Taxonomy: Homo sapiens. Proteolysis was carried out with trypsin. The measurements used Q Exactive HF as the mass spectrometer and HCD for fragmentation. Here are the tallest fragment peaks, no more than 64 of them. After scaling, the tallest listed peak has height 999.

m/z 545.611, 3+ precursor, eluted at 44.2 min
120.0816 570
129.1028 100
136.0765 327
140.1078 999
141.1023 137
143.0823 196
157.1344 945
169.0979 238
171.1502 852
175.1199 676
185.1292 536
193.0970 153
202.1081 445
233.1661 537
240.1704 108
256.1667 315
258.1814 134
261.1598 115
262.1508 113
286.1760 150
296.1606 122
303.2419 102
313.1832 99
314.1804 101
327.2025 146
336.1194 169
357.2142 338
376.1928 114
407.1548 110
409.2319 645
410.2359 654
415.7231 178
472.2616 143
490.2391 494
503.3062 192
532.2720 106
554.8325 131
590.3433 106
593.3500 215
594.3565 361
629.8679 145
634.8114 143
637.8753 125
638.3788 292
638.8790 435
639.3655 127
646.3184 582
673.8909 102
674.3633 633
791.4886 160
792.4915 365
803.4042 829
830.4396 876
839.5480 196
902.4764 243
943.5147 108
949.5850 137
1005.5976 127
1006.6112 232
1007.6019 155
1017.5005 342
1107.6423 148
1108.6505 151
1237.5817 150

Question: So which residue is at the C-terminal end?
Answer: Residue: arginine (R).

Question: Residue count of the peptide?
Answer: The peptide is 15 residues long.

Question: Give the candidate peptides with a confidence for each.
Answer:
1. ALAAAGYDVEK(prop)NNSR (strong)

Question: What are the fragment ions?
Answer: 175.1199 y1 | 262.1508 y2 | 376.1928 y3 | 490.2391 y4 | 674.3633 y5 | 803.4042 y6 | 902.4764 y7 | 1017.5005 y8 | 1237.5817 y10 | 185.1292 b2 | 256.1667 b3 | 327.2025 b4 | 157.1344 a2 | 336.1194 GYD internal | 407.1548 AGYD internal | 136.0765 imm. Y

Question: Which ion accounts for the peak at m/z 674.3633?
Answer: mz=674.3633; ion=y5; description=the last 5 residues (KNNSR), charge 1+

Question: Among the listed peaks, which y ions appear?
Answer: y1, y2, y3, y4, y5, y6, y7, y8 and y10.